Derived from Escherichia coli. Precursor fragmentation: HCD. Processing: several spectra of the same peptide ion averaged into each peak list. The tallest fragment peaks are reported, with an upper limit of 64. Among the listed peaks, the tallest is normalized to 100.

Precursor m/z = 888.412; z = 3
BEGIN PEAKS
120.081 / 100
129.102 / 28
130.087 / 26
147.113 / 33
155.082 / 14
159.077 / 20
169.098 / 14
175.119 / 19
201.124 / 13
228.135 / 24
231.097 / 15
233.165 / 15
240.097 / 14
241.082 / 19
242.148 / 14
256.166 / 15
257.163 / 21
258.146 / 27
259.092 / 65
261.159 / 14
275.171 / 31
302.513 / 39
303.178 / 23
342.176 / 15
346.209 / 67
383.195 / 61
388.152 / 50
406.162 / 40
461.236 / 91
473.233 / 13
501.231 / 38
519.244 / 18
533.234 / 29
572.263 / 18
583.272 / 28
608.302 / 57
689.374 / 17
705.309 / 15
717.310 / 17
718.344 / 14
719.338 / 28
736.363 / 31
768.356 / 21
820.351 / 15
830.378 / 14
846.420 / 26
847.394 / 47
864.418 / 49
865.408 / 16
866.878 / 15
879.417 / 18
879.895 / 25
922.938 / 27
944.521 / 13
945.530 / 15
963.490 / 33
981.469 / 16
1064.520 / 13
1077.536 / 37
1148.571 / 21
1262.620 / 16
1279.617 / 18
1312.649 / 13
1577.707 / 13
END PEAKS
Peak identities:
m/z 147.113: y1
m/z 275.171: y2
m/z 346.209: y3
m/z 461.236: y4
m/z 608.302: y5
m/z 736.363: y6
m/z 864.418: y7
m/z 963.490: y8
m/z 1077.536: y9
m/z 1148.571: y10
m/z 1262.620: y11
m/z 1577.707: y14
m/z 922.938: y17++
m/z 259.092: b2
m/z 406.162: b3
m/z 519.244: b4
m/z 705.309: b6
m/z 129.102: y1-H2O
m/z 130.087: y1-NH3
m/z 257.163: y2-H2O
m/z 258.146: y2-NH3
m/z 719.338: y6-NH3
m/z 847.394: y7-NH3
m/z 865.408: y16-H2O++
m/z 241.082: b2-H2O
m/z 388.152: b3-H2O
m/z 501.231: b4-H2O
m/z 231.097: a2
m/z 155.082: internal-PG
m/z 228.135: internal-VQ
m/z 233.165: internal-FL-CO
m/z 261.159: internal-FL
m/z 342.176: internal-NVQ
m/z 383.195: internal-PGID
m/z 583.272: internal-PGIDAE
m/z 120.081: immonium F
Candidate: EEFLADNPGIDAENANVQQFN[Deamidated]AQK
Estimated probability: 99%
Other possibilities: none found
Formula: C114H171N31O43
Calculated mass: 2662.2147 Da
Cleavages seen: 17 of 23